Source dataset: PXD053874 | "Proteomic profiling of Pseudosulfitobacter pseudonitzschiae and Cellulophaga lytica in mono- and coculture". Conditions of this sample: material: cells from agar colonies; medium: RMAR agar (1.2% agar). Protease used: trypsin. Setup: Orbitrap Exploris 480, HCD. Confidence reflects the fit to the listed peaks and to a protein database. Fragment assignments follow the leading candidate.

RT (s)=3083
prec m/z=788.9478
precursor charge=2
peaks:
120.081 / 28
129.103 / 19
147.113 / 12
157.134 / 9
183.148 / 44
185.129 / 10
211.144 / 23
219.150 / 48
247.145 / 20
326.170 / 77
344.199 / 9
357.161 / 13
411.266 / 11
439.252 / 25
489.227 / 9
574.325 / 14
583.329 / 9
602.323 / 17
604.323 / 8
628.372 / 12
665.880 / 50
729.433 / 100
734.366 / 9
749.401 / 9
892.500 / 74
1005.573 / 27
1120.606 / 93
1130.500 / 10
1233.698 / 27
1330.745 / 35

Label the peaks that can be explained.
y1 = 147.11, y6 = 729.43, y7 = 892.50, y8 = 1005.57, y9 = 1120.61, y10 = 1233.70, y11 = 1330.75, y11(2+) = 665.88, b2 = 247.15, b3 = 344.20, y1-H2O = 129.10, a2 = 219.15, internal PL-CO = 183.15, internal PL = 211.14, internal PLD = 326.17, internal PMQ = 357.16, internal PMQLL = 583.33, internal PLDIY = 602.32, imm F = 120.08

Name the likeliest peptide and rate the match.
1. VFPLDIYPMQLLK | 99%

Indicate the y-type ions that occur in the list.
y1, y6, y7, y8, y9, y10 and y11.

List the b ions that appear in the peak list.
b2 and b3.

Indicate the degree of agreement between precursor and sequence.
Referenced to the computed m/z of 788.9440, the error is +4.8 ppm.